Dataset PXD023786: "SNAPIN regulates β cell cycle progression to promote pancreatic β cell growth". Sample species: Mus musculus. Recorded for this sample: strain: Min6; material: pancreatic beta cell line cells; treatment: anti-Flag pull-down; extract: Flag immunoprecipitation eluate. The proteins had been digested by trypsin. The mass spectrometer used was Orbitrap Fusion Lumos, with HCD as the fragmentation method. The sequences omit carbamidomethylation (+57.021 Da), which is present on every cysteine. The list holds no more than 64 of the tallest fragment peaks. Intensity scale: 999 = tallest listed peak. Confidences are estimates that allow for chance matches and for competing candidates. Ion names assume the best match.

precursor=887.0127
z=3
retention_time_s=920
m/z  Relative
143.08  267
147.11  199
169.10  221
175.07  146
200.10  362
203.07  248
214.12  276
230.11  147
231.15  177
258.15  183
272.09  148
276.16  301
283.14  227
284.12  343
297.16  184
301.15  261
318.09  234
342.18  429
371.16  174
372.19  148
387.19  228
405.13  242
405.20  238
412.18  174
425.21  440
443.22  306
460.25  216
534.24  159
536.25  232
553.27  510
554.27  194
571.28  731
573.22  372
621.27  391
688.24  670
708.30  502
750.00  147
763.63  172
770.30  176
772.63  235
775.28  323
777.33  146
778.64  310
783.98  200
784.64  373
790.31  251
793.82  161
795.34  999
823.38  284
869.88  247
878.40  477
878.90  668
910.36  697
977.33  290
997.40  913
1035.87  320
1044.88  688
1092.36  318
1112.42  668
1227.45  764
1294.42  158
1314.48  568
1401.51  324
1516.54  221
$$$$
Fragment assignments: 143.08 = b(2); 147.11 = y(1); 169.10 = internal PA; 175.07 = internal SS; 200.10 = internal AQ; 203.07 = internal DS; 214.12 = b(3); 230.11 = internal QT; 258.15 = y(2)-H2O; 276.16 = y(2); 283.14 = internal AQT-H2O; 284.12 = internal PAD; 297.16 = internal QPA; 301.15 = internal AQT; 318.09 = internal SDD; 342.18 = b(4); 371.16 = internal PADS; 372.19 = internal AAQT; 387.19 = y(3)-H2O; 405.13 = internal DSSD; 405.20 = y(3); 412.18 = internal QPAD; 425.21 = b(5)-H2O; 443.22 = b(5); 534.24 = y(4); 553.27 = b(6)-H2O; 571.28 = b(6); 573.22 = internal PADSSD; 621.27 = y(5); 708.30 = y(6); 777.33 = y(7)-H2O; 795.34 = y(7); 910.36 = y(8); 997.40 = y(9); 1035.87 = y(20)-H2O 2+; 1044.88 = y(20) 2+; 1112.42 = y(10); 1227.45 = y(11); 1314.48 = y(12); 1401.51 = y(13); 1516.54 = y(14)
Possible peptides:
1. AAAQTQPADSSDDSSDDSDSSSEEEK [99%]
Modified residues: none
Elemental formula: C100H155N29O56
Bond coverage: 19 of 25
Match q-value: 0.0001
Residues whose order the peaks leave open: P7-D12